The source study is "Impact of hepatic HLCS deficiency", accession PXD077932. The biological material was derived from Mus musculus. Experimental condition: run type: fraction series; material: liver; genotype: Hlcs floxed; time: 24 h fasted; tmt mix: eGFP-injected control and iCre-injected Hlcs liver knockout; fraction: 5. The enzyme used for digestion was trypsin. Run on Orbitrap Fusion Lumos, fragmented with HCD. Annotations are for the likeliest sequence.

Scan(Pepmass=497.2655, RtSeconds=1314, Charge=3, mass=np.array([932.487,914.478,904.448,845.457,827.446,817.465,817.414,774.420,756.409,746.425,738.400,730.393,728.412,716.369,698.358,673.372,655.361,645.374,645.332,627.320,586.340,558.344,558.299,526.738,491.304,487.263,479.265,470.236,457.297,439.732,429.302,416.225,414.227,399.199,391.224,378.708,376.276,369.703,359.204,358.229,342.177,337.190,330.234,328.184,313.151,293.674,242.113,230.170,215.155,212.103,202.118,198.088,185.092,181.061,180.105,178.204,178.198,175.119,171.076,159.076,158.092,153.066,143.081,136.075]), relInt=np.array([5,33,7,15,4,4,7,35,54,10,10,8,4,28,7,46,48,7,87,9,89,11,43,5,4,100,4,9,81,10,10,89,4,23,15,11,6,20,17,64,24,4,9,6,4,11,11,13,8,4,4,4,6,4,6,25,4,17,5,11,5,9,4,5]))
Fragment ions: y5 at 487.26 | b3 at 586.34 | y4 at 416.23 | y7 at 645.33 | b2 at 457.30 | b1 at 358.23 | b5-H2O at 756.41 | b4-H2O at 655.36 | b4 at 673.37 | y6 at 558.30 | b5 at 774.42 | b7-H2O at 914.48 | y8 at 716.37 | y3-NH3 at 342.18 | y4-NH3 at 399.20 | y3 at 359.20 | y1 at 175.12 | b6 at 845.46 | cleaved tag at 230.17 | int(GPS) at 242.11 | int(AS) at 159.08 | a3 at 558.34 | a5 at 746.43 | a2 at 429.30 | a1 at 330.23 | y5-NH3 at 470.24 | y7-H2O at 627.32 | a4 at 645.37 | y9 at 817.41 | y10 at 904.45 | y8-H2O at 698.36 | int(PS) at 185.09 | y3(2+) at 180.11 | b7 at 932.49 | y1-NH3 at 158.09 | b6-H2O at 827.45 | a6 at 817.47 | int(AA) at 143.08 | int(AGPS) at 313.15
Putative peptide: (tmt)-QVESTASAAGPSR
Probability correct: 99%
Other candidates: none close
Modifications: a TMT 6/10/11-plex tag on the N-terminus; Formula: C58[13C]4H105N18[15N]O23; Theoretical neutral mass: 1488.7735 Da; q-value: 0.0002; Protein: Septin-9 (Septin9, Q80UG5); Taxon: Mus musculus; Neutral mass: 1488.775 Da